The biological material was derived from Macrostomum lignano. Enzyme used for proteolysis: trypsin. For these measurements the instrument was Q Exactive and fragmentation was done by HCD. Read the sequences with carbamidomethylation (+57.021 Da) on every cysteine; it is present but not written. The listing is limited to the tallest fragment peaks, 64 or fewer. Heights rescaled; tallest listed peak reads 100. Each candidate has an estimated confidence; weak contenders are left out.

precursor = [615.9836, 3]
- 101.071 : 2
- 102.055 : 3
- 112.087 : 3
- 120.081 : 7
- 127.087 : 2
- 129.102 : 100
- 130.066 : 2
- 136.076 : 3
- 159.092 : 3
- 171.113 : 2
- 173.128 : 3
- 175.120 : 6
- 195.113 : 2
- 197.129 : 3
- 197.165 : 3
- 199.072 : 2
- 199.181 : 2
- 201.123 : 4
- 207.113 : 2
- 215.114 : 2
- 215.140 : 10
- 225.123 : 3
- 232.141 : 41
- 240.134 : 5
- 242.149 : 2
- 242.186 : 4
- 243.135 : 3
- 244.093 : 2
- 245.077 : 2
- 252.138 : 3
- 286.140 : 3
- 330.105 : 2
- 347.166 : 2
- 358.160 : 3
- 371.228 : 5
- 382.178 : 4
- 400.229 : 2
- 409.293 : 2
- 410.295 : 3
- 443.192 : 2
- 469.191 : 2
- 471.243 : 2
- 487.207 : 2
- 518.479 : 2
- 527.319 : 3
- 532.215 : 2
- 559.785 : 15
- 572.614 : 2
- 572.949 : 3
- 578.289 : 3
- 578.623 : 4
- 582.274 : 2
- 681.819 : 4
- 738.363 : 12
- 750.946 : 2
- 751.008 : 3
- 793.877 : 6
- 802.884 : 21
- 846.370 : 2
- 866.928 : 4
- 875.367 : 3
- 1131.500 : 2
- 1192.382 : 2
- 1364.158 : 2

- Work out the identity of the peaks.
  102.06 [E immonium] | 112.09 [R-NH3 immonium] | 175.12 [y_1] | 215.11 [y_2-NH3] | 232.14 [y_2] | 242.19 [b_2] | 243.14 [y_4-H2O(2+)] | 252.14 [y_4(2+)] | 347.17 [y_3] | 358.16 [internal LED] | 371.23 [b_3] | 382.18 [y_6(2+)] | 471.24 [internal LEDL] | 532.22 [internal MERD] | 559.79 [y_9(2+)] | 578.29 [y_14(3+)] | 578.62 [y_14(3+) 13C] | 681.82 [y_11(2+)] | 738.36 [y_12(2+)] | 793.88 [y_13-H2O(2+)] | 802.88 [y_13(2+)] | 866.93 [y_14(2+)] | 875.37 [y_7-NH3]

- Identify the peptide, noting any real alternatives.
  IKELEDLLEMERDGR
Match probability: 0.99
Alternatives: none found